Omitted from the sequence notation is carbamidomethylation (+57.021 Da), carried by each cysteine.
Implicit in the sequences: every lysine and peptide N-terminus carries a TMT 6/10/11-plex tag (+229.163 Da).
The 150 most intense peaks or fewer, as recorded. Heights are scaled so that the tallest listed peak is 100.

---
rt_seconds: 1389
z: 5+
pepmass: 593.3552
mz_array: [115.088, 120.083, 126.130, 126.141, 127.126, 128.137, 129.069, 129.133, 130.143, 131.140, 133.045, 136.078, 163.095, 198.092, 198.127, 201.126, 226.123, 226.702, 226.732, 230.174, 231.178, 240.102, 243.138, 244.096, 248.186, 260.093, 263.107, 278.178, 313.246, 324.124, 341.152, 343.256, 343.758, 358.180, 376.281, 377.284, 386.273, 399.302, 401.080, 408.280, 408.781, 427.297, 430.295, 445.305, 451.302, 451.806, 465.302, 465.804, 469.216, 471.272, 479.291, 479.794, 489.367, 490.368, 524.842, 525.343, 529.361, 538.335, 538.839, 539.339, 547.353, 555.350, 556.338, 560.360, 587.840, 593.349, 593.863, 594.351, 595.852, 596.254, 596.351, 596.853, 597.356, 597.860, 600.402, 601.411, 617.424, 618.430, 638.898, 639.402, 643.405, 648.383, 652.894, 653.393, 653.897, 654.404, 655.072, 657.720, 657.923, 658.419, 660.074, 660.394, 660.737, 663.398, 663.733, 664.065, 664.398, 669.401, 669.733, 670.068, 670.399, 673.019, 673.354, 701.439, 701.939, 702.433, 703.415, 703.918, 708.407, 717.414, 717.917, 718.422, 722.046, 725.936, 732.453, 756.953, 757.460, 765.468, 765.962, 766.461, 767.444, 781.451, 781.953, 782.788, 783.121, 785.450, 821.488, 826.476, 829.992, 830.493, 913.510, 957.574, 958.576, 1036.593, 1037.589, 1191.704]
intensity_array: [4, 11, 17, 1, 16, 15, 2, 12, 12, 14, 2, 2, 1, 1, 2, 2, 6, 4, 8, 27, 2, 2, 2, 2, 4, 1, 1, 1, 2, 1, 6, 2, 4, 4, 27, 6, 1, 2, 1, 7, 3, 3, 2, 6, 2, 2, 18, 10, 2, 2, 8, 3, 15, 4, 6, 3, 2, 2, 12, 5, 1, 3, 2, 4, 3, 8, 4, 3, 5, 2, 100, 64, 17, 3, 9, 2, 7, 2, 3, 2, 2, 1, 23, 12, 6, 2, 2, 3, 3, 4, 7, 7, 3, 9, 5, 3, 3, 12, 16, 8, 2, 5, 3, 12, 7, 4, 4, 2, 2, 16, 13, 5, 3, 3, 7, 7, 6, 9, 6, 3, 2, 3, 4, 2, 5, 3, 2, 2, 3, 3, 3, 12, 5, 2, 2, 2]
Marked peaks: immonium F at 120.083 | reporter ion at 126.130 | reporter ion at 127.126 | reporter ion at 128.137 | reporter ion at 129.133 | reporter ion at 130.143 | reporter ion at 131.140 | internal PQ-28 at 198.127 | internal PQ at 226.123 | cleaved tag at 230.174 | cleaved tag M+1 at 231.178 | internal LE at 243.138 | internal EN at 244.096 | internal FD at 263.107 | internal PQD at 341.152 | b2(2+) at 343.758 | y1 at 376.281 | y1 M+1 at 377.284 | b3(2+) at 408.280 | b3(2+) M+1 at 408.781 | internal SK-18 at 427.297 | internal SK at 445.305 | b4(2+) at 465.302 | b4(2+) M+1 at 465.804 | internal PQDQ at 469.216 | y6(2+) at 479.291 | y6(2+) M+1 at 479.794 | y2 at 489.367 | y2 M+1 at 490.368 | b5(2+) at 538.839 | b5(2+) M+1 at 539.339 | b6-17(2+) at 587.840 | p(5+) at 593.349 | b6(2+) at 596.351 | b6(2+) M+1 at 596.853 | b6(2+) M+2 at 597.356 | b6(2+) M+3 at 597.860 | y3-17 at 600.402 | y3-17 M+1 at 601.411 | y3 at 617.424 | y3 M+1 at 618.430 | b7(2+) at 652.894 | b7(2+) M+1 at 653.393 | b7(2+) M+2 at 653.897 | b7(2+) M+3 at 654.404 | y7(2+) at 657.923 | y7(2+) M+1 at 658.419 | b11(3+) at 669.401 | b11(3+) M+1 at 669.733 | b11(3+) M+2 at 670.068 | b11(3+) M+3 at 670.399 | y8(2+) at 701.439 | y8(2+) M+1 at 701.939 | y8(2+) M+2 at 702.433 | b8-18(2+) at 708.407 | b8(2+) at 717.414 | b8(2+) M+1 at 717.917 | b8(2+) M+2 at 718.422 | y4 at 732.453 | y9-17(2+) at 756.953 | y9-17(2+) M+1 at 757.460 | y9(2+) at 765.468 | y9(2+) M+1 at 765.962 | y9(2+) M+2 at 766.461 | b9(2+) at 781.451 | b9(2+) M+1 at 781.953 | b14(3+) at 782.788 | b14(3+) M+1 at 783.121 | y10-17(2+) at 821.488 | y10(2+) at 829.992 | y10(2+) M+1 at 830.493 | y6 at 957.574 | y6 M+1 at 958.576 | b6 at 1191.704
Top hit: KVENFDLEQSKPQDQLK 99%
Mods: only the fixed ones | Error: +15.2 ppm | Backbone bonds with an ion: 14 of 16 | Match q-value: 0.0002 | Measured neutral mass: 2961.740 Da | Order not shown by the fragments: K1-V2, P12-Q13

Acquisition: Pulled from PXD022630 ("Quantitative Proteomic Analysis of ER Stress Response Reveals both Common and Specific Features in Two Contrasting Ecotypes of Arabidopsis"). The sample was sourced from Arabidopsis thaliana. Sample conditions: material: whole seedlings. The proteins were cleaved with trypsin. MS instrument: Q Exactive | fragmentation: HCD.